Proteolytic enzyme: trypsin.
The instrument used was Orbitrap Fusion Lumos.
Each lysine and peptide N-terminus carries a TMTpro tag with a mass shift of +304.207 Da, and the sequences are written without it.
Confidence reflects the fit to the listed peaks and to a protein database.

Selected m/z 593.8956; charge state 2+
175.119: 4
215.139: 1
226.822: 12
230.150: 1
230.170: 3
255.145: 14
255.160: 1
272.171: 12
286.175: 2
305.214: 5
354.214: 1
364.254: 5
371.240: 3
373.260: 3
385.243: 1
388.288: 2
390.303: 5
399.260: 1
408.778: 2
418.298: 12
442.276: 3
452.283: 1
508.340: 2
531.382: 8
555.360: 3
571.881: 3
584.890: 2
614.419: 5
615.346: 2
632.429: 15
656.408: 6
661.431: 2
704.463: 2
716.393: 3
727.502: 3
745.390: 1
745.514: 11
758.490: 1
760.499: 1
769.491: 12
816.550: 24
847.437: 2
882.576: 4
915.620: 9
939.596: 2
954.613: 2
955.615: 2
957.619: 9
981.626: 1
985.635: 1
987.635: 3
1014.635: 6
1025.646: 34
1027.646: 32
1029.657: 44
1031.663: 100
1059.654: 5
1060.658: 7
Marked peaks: 816.55 b5; 632.43 b3; 255.15 y2-NH3; 272.17 y2; 769.49 y7; 418.30 b1; 745.51 b4; 915.62 b6; 531.38 b2; 656.41 y6; 305.21 intact tag; 390.30 a1; 614.42 b3-H2O; 175.12 y1; 555.36 y5; 442.28 y4; 727.50 b4-H2O; 371.24 y3; 584.89 parent-H2O++; 286.18 internal-TIA; 354.21 y3-NH3; 399.26 internal-ITIA; 385.24 internal-TIAV
What it could be:
* LITIAVPR (0.99)
Calculated monoisotopic mass: 1185.7770 Da
Precursor mass error: -0.3 ppm
Backbone bonds with an ion: 7 of 7
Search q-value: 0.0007
Measured neutral mass: 1185.777 Da
Order not fixed by the main ion series: none